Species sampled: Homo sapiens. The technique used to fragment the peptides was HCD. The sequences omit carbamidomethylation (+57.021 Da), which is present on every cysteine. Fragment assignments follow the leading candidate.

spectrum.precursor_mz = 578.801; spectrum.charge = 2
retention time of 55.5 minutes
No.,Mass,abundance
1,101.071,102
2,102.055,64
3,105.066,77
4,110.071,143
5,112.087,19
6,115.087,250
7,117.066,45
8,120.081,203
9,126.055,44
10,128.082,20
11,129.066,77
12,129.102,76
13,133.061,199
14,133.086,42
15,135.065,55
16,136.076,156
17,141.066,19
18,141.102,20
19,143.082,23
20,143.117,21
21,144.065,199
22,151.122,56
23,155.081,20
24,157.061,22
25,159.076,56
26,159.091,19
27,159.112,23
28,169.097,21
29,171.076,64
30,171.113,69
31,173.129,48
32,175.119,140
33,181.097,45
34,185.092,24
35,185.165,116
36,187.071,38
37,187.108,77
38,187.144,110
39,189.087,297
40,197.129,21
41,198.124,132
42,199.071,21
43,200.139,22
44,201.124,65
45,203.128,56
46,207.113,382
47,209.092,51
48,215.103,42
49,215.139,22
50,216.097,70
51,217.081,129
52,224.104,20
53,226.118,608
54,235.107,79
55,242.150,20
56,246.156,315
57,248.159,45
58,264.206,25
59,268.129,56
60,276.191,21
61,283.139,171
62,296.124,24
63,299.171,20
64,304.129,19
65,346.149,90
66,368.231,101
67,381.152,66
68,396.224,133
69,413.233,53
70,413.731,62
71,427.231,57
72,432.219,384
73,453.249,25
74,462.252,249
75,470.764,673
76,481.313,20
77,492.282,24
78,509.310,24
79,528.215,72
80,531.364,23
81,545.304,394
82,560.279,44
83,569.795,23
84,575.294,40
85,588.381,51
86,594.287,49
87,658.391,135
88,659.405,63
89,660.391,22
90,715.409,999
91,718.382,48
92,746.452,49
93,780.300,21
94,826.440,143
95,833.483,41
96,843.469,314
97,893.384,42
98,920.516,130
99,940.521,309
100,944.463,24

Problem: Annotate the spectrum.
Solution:
mz,ion
175.119,y1 +R
246.156,y2 +A
432.219,y4 +GE
545.304,y5 +L
658.391,y6 +L
715.409,y7 +G
843.469,y8 +Q
940.521,y9 +P
470.764,y9++
217.081,b2 +DT
826.440,y8-NH3
413.233,y8-H2O++
462.252,y9-NH3++
199.071,b2-H2O
296.124,b3-H2O
594.287,b6-H2O
189.087,a2
569.795,precursor-H2O++
143.117,GL-CO internal
159.076,GE-CO internal
171.113,GL internal
187.071,GE internal
198.124,PQ-CO internal
226.118,PQ internal
283.139,PQG internal
299.171,QGL internal
396.224,PQGL internal
509.310,PQGLL internal
101.071,immonium Q
102.055,immonium E
112.087,immonium R-NH3

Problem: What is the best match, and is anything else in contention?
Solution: DTPQGLLGEAR
Match confidence: 99%

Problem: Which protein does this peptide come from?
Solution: Endoglin (ENG, P17813), residues 294 to 304.